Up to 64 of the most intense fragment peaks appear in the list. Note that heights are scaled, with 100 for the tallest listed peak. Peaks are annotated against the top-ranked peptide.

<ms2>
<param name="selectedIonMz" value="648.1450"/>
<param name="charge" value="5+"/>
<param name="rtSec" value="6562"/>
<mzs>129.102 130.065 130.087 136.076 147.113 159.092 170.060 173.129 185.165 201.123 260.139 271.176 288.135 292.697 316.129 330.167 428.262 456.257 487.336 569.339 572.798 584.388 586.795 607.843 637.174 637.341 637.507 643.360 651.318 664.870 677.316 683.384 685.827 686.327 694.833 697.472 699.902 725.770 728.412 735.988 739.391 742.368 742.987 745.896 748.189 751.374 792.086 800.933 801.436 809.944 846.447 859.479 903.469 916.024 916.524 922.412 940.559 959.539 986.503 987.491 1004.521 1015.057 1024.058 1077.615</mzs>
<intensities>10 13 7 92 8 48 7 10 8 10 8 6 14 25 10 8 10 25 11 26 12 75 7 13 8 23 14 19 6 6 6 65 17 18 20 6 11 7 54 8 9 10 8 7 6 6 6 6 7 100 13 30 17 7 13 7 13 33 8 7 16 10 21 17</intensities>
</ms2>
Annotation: 147.113: y1 | 487.336: y4 | 584.388: y5 | 292.697: y5^2 | 697.472: y6 | 940.559: y8 | 1077.615: y9 | 607.843: y10^2 | 643.360: y11^2 | 699.902: y12^2 | 728.412: y13^2 | 809.944: y14^2 | 859.479: y15^2 | 916.024: y16^2 | 959.539: y17^2 | 1024.058: y18^2 | 456.257: b4 | 569.339: b5 | 683.384: b6 | 846.447: b7 | 903.469: b8 | 1004.521: b9 | 129.102: y1-18 | 130.087: y1-17 | 800.933: y14-18^2 | 801.436: y14-17^2 | 1015.057: y18-18^2 | 986.503: b9-18 | 987.491: b9-17 | 586.795: b10-18^2 | 651.318: b11-18^2 | 694.833: b12-18^2 | 751.374: b13-18^2 | 428.262: a4 | 173.129: internal SL-28 | 201.123: internal SL | 260.139: internal TW-28 | 288.135: internal TW | 316.129: internal WE | 330.167: internal ESL | 136.076: immonium Y | 159.092: immonium W | 916.524: y16^2 M+1
Possible sequences:
#1 ERGIINYGTWESLVYGIAHHNELPALRK	secure
Mods: none; Monoisotopic mass: 3235.6891 Da; Matched intensity: 82%; Backbone bonds with an ion: 21 of 27; Protein: Saccharopine dehydrogenase-like oxidoreductase (LOC113496382, A0A7E5VSQ4); Location: 186-213; Order taken from the database: E1-I4, N21-E22, A25-R27

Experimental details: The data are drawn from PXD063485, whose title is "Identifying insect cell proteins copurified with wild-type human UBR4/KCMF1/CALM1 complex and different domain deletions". Sample from Trichoplusia ni. Sample details: strain: High Five cells; material: purified recombinant human UBR4/KCMF1/CALM1 complex with copurified insect proteins; extract: HisTrap affinity and size-exclusion purification. For digestion, trypsin was used. The measurements used Orbitrap Exploris 480 as the mass spectrometer and HCD for fragmentation.